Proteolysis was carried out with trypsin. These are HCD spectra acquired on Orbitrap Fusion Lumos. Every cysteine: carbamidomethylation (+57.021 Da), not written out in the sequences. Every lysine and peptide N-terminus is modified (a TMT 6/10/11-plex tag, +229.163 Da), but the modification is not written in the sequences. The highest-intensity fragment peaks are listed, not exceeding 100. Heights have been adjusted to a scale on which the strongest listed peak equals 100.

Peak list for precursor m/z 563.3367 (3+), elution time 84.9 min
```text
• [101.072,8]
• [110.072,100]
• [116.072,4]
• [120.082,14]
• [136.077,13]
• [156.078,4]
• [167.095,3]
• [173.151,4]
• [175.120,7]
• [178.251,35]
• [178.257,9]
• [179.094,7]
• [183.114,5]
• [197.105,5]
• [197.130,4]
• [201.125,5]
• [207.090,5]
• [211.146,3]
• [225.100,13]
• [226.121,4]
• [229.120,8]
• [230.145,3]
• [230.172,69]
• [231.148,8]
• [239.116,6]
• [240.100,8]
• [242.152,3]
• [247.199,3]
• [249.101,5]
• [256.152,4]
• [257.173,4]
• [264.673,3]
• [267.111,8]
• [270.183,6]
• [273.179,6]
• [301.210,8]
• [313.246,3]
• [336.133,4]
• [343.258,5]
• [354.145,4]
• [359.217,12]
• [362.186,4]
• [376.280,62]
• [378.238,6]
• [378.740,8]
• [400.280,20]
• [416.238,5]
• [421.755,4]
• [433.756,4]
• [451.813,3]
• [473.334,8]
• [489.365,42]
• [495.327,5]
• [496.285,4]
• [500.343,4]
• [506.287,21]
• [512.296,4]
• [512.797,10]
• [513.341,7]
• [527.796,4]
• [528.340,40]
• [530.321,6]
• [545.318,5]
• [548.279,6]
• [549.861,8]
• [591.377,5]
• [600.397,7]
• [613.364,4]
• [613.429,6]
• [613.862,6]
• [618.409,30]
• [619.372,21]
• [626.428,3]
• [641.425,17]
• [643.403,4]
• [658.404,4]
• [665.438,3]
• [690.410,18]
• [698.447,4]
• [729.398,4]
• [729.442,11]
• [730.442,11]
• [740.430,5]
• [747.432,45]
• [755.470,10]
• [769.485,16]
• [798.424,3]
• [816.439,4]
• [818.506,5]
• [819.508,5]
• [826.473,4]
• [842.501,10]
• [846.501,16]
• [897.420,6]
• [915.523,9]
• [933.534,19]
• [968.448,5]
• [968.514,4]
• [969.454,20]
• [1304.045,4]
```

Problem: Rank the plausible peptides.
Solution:
1. EFIAGVSHELK: 99%

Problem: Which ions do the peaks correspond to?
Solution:
110.072 immonium H
230.172 intact tag
376.280 y1
747.432 b5
489.365 y2
618.409 y3
619.372 b3
506.287 b2
933.534 b7
690.410 b4
846.501 b6
120.082 immonium F
225.100 int. SH
359.217 b1
755.470 y4
842.501 y5
915.523 b7-H2O
267.111 int. HE
600.397 y3-H2O
378.238 y4^2
239.116 int. HE-CO
207.090 int. SH-H2O
197.105 int. SH-CO
249.101 int. HE-H2O
591.377 a3
819.508 a6 M+1
818.506 a6
336.133 int. SHE-H2O
354.145 int. SHE
421.755 y5^2
242.152 int. IAG